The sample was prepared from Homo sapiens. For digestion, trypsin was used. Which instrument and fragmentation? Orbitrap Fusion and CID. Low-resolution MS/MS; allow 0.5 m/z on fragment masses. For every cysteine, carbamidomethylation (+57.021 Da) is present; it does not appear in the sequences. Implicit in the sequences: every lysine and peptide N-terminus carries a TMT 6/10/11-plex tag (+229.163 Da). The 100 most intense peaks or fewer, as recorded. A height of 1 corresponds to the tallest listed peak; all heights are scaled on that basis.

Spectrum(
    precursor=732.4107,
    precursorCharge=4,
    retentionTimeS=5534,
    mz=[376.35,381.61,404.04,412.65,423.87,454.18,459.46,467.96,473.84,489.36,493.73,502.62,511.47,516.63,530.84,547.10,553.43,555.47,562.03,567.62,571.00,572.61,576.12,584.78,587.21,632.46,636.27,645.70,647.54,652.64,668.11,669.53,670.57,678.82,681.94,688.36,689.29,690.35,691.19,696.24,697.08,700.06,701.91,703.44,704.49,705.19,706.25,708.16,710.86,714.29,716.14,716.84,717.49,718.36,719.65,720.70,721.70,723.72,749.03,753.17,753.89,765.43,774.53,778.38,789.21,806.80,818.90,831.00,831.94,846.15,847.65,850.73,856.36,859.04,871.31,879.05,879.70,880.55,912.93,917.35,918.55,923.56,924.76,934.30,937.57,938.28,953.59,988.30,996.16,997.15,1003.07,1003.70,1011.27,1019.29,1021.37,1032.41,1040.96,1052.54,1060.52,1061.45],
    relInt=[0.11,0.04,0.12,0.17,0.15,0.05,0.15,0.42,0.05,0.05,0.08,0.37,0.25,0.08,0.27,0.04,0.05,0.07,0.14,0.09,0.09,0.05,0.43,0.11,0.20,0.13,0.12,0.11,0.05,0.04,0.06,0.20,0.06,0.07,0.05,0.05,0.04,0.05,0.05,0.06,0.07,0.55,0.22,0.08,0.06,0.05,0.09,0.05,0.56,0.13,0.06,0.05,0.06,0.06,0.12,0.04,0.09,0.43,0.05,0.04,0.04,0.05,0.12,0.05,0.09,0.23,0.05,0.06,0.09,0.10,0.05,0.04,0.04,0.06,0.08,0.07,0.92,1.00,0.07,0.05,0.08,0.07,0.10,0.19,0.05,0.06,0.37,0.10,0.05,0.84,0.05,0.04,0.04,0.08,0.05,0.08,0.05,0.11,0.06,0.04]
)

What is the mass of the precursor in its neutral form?
Result 2925.614 Da; calc: (m/z − 1.00728) × 4.

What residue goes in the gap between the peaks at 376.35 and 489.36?
The difference is 113.01, which corresponds to leucine or isoleucine (L/I), residue mass 113.08.

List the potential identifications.
ILVNHQSFPNEENDVDKIK
Conf.: secure, 99%

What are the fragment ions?
y1 376.35
y2 489.36
y3++ 423.87
y7++ 645.70
y9++ 774.53
y10++ 831.94
y11+++ 587.21
y12++ 953.59
y12+++ 636.27
y13++ 997.15
b3 555.47
b4 669.53
b5++ 404.04
b6++ 467.96
b7++ 511.47
b14++ 934.30
b4 isotope 670.57

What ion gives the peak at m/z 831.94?
Identity of m/z 831.94: y10++ - the last 10 residues (NEENDVDKIK), charge 2+.